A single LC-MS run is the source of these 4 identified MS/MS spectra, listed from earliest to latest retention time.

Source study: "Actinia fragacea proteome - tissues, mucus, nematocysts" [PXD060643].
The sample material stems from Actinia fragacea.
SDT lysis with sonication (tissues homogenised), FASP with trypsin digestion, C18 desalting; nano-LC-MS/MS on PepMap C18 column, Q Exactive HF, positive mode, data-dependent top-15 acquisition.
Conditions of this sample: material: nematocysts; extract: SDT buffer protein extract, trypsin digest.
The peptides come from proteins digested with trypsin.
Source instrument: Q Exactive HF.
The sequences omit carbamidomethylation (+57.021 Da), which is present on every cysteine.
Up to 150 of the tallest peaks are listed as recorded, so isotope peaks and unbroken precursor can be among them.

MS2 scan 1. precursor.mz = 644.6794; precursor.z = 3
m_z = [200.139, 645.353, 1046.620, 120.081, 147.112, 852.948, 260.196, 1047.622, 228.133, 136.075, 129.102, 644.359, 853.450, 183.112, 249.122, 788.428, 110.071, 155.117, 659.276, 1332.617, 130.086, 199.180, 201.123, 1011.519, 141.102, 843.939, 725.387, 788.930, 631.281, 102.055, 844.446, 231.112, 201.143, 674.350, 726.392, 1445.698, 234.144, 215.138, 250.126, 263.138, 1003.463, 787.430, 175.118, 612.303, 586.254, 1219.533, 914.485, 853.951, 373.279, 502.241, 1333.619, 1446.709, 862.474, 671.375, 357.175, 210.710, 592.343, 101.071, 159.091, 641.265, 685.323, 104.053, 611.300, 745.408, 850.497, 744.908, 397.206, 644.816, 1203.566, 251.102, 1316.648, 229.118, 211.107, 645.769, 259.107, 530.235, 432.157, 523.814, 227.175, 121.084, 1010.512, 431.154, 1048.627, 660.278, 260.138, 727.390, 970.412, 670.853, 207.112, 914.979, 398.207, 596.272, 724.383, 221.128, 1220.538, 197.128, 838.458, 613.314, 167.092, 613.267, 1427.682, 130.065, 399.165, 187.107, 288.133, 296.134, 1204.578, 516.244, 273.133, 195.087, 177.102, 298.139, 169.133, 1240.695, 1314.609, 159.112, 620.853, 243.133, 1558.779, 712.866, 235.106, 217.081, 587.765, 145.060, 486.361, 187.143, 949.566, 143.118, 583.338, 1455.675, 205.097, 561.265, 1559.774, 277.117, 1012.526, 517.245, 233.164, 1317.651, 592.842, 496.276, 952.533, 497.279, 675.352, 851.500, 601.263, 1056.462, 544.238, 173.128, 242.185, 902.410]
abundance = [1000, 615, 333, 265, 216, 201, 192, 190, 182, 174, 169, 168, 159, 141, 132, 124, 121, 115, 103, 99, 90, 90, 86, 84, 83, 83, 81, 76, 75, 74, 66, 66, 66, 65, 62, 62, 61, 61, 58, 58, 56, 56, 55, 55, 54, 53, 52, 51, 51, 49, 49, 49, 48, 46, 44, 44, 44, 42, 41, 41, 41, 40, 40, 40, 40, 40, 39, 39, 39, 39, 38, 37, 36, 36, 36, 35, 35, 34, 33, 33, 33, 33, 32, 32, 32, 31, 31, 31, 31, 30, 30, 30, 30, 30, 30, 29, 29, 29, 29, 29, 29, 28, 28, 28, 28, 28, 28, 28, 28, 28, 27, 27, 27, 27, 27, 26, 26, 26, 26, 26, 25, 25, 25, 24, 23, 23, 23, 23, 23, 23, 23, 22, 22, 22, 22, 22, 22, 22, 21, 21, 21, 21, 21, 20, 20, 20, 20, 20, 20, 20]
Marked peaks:
- 147.112: y1 +K
- 260.196: y2 +I
- 373.279: y3 +I
- 187.143: y3^2
- 486.361: y4 +L
- 850.497: y7 +NSY
- 949.566: y8 +V
- 1046.620: y9 +P
- 523.814: y9^2
- 592.343: y10^2 +H
- 1240.695: y11 +G
- 620.853: y11^2
- 671.375: y12^2 +T
- 744.908: y13^2 +F
- 788.428: y14^2 +S
- 852.948: y15^2 +E
- 228.133: b2 +NI
- 357.175: b3 +E
- 129.102: y1-H2O
- 130.086: y1-NH3
- 242.185: y2-H2O
- 583.338: y10-H2O^2
- 843.939: y15-H2O^2
- 211.107: b2-NH3
- 200.139: a2
- 167.092: int GH-CO
- 169.133: int PV-CO
- 195.087: int GH
- 197.128: int PV
- 199.180: int LI-CO
- 207.112: int SF-CO
- 215.138: int IE-CO
- 217.081: int ES
- 221.128: int FT-CO
- 227.175: int LI
- 231.112: int FT-H2O
- 235.106: int SF
- 243.133: int IE
- 249.122: int FT
- 251.102: int SY
- 296.134: int TGH
- 561.265: int PVNSY
- 674.350: int PVNSYL
- 102.055: immonium E
- 110.071: immonium H
- 120.081: immonium F
- 136.075: immonium Y
- 121.084: immonium F M+1
- 201.143: a2 M+1
- 592.842: y10^2 M+1
- 675.352: int PVNSYL M+1
- 745.408: y13^2 M+1
- 788.930: y14^2 M+1
- 844.446: y15-H2O^2 M+1
- 851.500: y7 M+1
- 853.450: y15^2 M+1
- 853.951: y15^2 M+2
- 1047.622: y9 M+1
- 1048.627: y9 M+2
Sequence: NIESFTGHPVNSYLIIK
Assignment confidence: near certain
Error: +0.6 ppm
Bonds covered: 13 of 16
Protein: procollagen-proline 4-dioxygenase (LOC116299395, A0A6P8IE07)
Order not shown by the fragments: N1-I2, N11-Y13

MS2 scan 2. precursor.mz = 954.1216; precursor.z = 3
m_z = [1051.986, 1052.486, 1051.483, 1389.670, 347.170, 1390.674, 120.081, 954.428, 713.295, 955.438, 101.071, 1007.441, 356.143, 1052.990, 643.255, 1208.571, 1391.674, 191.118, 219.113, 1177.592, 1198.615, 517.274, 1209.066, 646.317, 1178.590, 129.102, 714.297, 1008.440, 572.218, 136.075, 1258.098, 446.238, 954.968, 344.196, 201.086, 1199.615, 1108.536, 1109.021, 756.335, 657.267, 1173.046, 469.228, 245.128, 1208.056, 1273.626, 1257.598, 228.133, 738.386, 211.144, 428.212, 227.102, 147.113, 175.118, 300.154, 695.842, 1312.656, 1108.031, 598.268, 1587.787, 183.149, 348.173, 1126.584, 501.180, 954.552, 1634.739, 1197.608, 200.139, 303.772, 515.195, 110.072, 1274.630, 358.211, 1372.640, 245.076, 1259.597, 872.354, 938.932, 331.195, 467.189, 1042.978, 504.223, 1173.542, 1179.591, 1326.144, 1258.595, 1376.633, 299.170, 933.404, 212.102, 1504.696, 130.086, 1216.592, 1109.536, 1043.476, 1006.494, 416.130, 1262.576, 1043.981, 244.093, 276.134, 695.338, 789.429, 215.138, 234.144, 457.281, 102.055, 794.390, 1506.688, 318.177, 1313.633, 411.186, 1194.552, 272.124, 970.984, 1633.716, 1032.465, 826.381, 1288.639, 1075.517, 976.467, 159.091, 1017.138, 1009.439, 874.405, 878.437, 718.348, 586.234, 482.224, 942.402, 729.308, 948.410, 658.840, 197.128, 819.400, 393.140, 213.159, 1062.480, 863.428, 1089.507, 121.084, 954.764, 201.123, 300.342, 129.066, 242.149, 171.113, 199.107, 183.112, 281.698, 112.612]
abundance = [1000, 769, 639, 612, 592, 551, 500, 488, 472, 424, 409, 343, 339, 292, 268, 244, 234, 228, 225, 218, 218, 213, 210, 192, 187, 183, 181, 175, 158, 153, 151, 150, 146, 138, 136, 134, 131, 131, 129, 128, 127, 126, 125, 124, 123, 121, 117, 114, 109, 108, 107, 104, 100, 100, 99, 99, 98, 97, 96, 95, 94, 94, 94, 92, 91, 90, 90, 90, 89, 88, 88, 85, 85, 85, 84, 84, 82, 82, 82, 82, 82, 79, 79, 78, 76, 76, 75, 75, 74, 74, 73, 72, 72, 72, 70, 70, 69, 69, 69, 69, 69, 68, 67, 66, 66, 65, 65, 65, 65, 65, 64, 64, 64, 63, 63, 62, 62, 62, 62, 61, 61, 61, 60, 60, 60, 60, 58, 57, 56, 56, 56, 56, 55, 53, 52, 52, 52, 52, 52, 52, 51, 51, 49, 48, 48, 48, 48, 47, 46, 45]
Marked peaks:
- 147.113: y1 +K
- 318.177: y3 +NG
- 718.348: y6 +RDE
- 1177.592: y11
- 1389.670: y13 +PD
- 695.338: y13^2
- 1504.696: y14 +D
- 1051.483: y19^2
- 1108.031: y20^2 +I
- 1208.056: y22^2 +AE
- 1257.598: y23^2 +V
- 219.113: b2 +AF
- 347.170: b3 +Q
- 446.238: b4 +V
- 517.274: b5 +A
- 646.317: b6 +E
- 129.102: y1-H2O
- 130.086: y1-NH3
- 1372.640: y13-NH3
- 1042.978: y19-NH3^2
- 191.118: a2
- 299.170: int QVA
- 300.154: int VAE
- 356.143: int PEE
- 428.212: int QVAE
- 469.228: int EIPE
- 598.268: int PEEIE
- 713.295: int PEEIED
- 101.071: immonium Q
- 102.055: immonium E
- 120.081: immonium F
- 121.084: immonium F M+1
- 348.173: b3 M+1
- 695.842: y13^2 M+1
- 714.297: int PEEIED M+1
- 1043.476: y19-NH3^2 M+1
- 1043.981: y19-NH3^2 M+2
- 1051.986: y19^2 M+1
- 1052.486: y19^2 M+2
- 1052.990: y19^2 M+3
- 1108.536: y20^2 M+1
- 1178.590: y11 M+1
- 1179.591: y11 M+2
- 1258.098: y23^2 M+1
- 1258.595: y23^2 M+2
- 1390.674: y13 M+1
- 1391.674: y13 M+2
Sequence: AFQVAEIPEEIEDPDGGVFVRDENGK
Assignment confidence: very likely
Error: -4.7 ppm
Bonds covered: 12 of 25
Protein: Protein LONG AFTER FAR-RED 3-like (LOC116297301, A0A6P8I8H4)
Order not shown by the fragments: A1-F2, P8-E12, P14-D15, G16-V20, R21-E23, N24-G25

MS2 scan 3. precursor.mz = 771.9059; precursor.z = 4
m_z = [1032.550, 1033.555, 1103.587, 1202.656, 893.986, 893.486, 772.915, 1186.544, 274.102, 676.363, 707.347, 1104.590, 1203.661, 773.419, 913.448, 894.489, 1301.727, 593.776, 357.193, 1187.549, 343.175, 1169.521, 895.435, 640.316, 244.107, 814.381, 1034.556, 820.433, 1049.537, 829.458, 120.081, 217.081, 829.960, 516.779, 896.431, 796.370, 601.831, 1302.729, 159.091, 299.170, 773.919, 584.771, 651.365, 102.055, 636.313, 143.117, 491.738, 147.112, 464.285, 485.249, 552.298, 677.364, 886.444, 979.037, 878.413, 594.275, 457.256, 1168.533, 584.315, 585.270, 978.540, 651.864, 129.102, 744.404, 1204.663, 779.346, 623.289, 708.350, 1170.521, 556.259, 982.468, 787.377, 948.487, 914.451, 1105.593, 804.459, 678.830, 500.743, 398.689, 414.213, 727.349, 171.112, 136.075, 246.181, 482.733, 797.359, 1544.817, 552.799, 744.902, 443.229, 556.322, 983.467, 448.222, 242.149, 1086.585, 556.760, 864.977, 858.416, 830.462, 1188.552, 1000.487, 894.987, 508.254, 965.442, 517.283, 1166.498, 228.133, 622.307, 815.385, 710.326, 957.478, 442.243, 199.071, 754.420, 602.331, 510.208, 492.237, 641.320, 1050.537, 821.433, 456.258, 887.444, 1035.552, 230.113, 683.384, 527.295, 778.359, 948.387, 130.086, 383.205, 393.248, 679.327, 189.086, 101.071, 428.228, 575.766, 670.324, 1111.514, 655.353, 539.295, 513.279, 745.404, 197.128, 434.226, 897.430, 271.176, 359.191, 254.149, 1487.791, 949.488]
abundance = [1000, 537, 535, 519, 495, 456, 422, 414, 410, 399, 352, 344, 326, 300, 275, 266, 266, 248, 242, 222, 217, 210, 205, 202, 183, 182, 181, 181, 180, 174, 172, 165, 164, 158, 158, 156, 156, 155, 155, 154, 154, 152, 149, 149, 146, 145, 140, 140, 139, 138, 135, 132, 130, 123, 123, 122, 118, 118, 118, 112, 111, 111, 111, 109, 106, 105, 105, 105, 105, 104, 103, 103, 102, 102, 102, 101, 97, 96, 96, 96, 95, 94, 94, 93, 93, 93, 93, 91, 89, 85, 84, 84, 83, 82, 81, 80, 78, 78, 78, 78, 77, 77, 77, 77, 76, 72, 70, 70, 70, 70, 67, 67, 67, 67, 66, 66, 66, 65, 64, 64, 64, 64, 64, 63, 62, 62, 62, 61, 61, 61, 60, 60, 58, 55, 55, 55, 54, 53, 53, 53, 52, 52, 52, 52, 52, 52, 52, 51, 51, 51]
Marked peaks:
- 147.112: y1 +K
- 246.181: y2 +V
- 393.248: y3 +F
- 197.128: y3^2
- 464.285: y4 +A
- 676.363: y6 +PD
- 804.459: y7 +K
- 1032.550: y9 +PM
- 516.779: y9^2
- 1103.587: y10 +A
- 552.298: y10^2
- 1202.656: y11 +V
- 601.831: y11^2
- 1301.727: y12 +V
- 651.365: y12^2
- 1487.791: y13 +W
- 744.404: y13^2
- 1544.817: y14 +G
- 829.458: y15^2 +L
- 864.977: y16^2 +A
- 893.486: y17^2 +G
- 978.540: y19^2 +GI
- 1086.585: y21^2 +SE
- 640.316: b5
- 727.349: b6 +S
- 814.381: b7 +S
- 913.448: b8 +V
- 1000.487: b9 +S
- 500.743: b9^2
- 1186.544: b11 +EG
- 593.776: b11^2
- 678.830: b13^2 +IG
- 129.102: y1-H2O
- 130.086: y1-NH3
- 510.208: b4-NH3
- 622.307: b5-H2O
- 623.289: b5-NH3
- 710.326: b6-NH3
- 796.370: b7-H2O
- 797.359: b7-NH3
- 398.689: b7-H2O^2
- 895.435: b8-H2O
- 448.222: b8-H2O^2
- 982.468: b9-H2O
- 491.738: b9-H2O^2
- 1111.514: b10-H2O
- 556.259: b10-H2O^2
- 1168.533: b11-H2O
- 1169.521: b11-NH3
- 584.771: b11-H2O^2
- 101.071: a1
- 143.117: int GI-CO
- 171.112: int GI
- 189.086: int SE-CO
- 199.071: int SE-H2O
- 217.081: int SE
- 228.133: int GIG
- 242.149: int IGA
- 244.107: int GW
- 274.102: int SEG
- 299.170: int GIGA
- 343.175: int GWV
- 357.193: int LGW
- 428.228: int ALGW
- 442.243: int GWVV
- 456.258: int LGWV
- 102.055: immonium E
- 120.081: immonium F
- 159.091: immonium W
- 492.237: b9-H2O^2 M+1
- 517.283: y9^2 M+1
- 552.799: y10^2 M+1
- 556.760: b10-H2O^2 M+1
- 585.270: b11-H2O^2 M+1
- 594.275: b11^2 M+1
- 602.331: y11^2 M+1
- 641.320: b5 M+1
- 651.864: y12^2 M+1
- 677.364: y6 M+1
- 679.327: b13^2 M+1
- 744.902: y13^2 M+1
- 745.404: y13^2 M+2
- 815.385: b7 M+1
- 829.960: y15^2 M+1
- 830.462: y15^2 M+2
- 893.986: y17^2 M+1
- 894.489: y17^2 M+2
- 894.987: y17^2 M+3
- 896.431: b8-H2O M+1
- 897.430: b8-H2O M+2
- 914.451: b8 M+1
- 979.037: y19^2 M+1
- 983.467: b9-H2O M+1
- 1033.555: y9 M+1
- 1034.556: y9 M+2
- 1035.552: y9 M+3
- 1104.590: y10 M+1
- 1105.593: y10 M+2
- 1170.521: b11-NH3 M+1
- 1187.549: b11 M+1
- 1188.552: b11 M+2
- 1203.661: y11 M+1
- 1204.663: y11 M+2
- 1302.729: y12 M+1
Sequence: QFNHLSSVSEGIGALGWVVAPMKPDAFVK
Assignment confidence: near certain
Error: +1.4 ppm
Bonds covered: 22 of 28
Protein: Adenylyl cyclase-associated protein 1-like isoform X1 (LOC116295482, A0A6P8HUW0)
Order not shown by the fragments: Q1-L5, P21-M22, P24-D25

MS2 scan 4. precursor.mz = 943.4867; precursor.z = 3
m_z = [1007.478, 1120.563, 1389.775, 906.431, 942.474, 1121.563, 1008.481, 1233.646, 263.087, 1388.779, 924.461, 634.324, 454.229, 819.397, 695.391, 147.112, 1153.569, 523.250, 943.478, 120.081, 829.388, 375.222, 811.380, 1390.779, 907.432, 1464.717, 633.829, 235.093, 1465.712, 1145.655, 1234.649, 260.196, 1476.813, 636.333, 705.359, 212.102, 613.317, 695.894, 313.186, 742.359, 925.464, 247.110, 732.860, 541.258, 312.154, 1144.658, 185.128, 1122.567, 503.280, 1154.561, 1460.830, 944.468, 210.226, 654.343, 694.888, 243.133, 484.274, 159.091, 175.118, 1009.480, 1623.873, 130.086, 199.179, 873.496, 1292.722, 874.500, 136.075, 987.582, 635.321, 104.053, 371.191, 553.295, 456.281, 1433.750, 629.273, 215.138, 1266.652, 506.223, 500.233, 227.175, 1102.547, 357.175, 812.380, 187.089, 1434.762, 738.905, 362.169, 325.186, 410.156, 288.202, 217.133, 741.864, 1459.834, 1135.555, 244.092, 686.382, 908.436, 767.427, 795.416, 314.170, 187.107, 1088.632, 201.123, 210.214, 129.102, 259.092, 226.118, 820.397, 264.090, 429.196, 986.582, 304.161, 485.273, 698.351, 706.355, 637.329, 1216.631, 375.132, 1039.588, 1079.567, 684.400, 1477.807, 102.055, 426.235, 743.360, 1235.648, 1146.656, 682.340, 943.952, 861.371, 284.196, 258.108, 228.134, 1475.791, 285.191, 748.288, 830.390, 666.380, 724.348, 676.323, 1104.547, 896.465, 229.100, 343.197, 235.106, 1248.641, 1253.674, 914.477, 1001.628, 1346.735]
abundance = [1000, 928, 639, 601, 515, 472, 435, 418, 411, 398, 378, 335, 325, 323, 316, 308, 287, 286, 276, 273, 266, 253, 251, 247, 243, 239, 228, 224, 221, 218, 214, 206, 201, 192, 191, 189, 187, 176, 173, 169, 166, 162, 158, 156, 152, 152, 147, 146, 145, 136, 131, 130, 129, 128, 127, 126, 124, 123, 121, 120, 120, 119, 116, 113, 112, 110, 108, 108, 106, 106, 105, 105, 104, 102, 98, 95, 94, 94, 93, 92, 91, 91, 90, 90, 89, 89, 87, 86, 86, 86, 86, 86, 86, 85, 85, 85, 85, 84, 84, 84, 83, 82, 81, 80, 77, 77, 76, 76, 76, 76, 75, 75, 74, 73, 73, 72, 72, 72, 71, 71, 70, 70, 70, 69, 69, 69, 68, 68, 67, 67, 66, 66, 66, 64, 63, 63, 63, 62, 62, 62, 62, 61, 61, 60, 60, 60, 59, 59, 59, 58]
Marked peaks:
- 147.112: y1 +K
- 260.196: y2 +L
- 375.222: y3 +D
- 503.280: y4 +Q
- 634.324: y5 +M
- 705.359: y6 +A
- 819.397: y7 +N
- 906.431: y8 +S
- 1007.478: y9 +T
- 1120.563: y10 +L
- 1233.646: y11 +I
- 1346.735: y12 +L
- 1433.750: y13 +S
- 185.128: b2 +IA
- 314.170: b3 +E
- 371.191: b4 +G
- 484.274: b5 +L
- 613.317: b6 +E
- 742.359: b7 +E
- 829.388: b8 +S
- 1153.569: b11 +LPN
- 1266.652: b12 +L
- 129.102: y1-H2O
- 130.086: y1-NH3
- 485.273: y4-H2O
- 1102.547: y10-H2O
- 724.348: b7-H2O
- 811.380: b8-H2O
- 924.461: b9-H2O
- 1135.555: b11-H2O
- 1248.641: b12-H2O
- 1464.717: b14-H2O
- 343.197: a4
- 456.281: a5
- 199.179: int LI-CO
- 201.123: int SL
- 212.102: int PN
- 215.138: int LT
- 227.175: int LI
- 228.134: int NL
- 243.133: int LE
- 244.092: int QD
- 258.108: int AEG
- 259.092: int EE
- 325.186: int LPN
- 357.175: int NLE
- 375.132: int MQD
- 429.196: int EGLE
- 454.229: int PNLE
- 541.258: int PNLES
- 654.343: int PNLESL
- 102.055: immonium E
- 104.053: immonium M
- 743.360: b7 M+1
- 812.380: b8-H2O M+1
- 820.397: y7 M+1
- 830.390: b8 M+1
- 907.432: y8 M+1
- 908.436: y8 M+2
- 925.464: b9-H2O M+1
- 1008.481: y9 M+1
- 1009.480: y9 M+2
- 1121.563: y10 M+1
- 1122.567: y10 M+2
- 1234.649: y11 M+1
- 1235.648: y11 M+2
- 1434.762: y13 M+1
- 1465.712: b14-H2O M+1
Sequence: IAEGLEESLPNLESLILTSNAMQDLK
Assignment confidence: very likely
Error: -5.0 ppm
Bonds covered: 22 of 25
Protein: U2 small nuclear ribonucleoprotein A'-like (LOC116293057, A0A6P8HUC4)
Order not shown by the fragments: I1-A2, L9-N11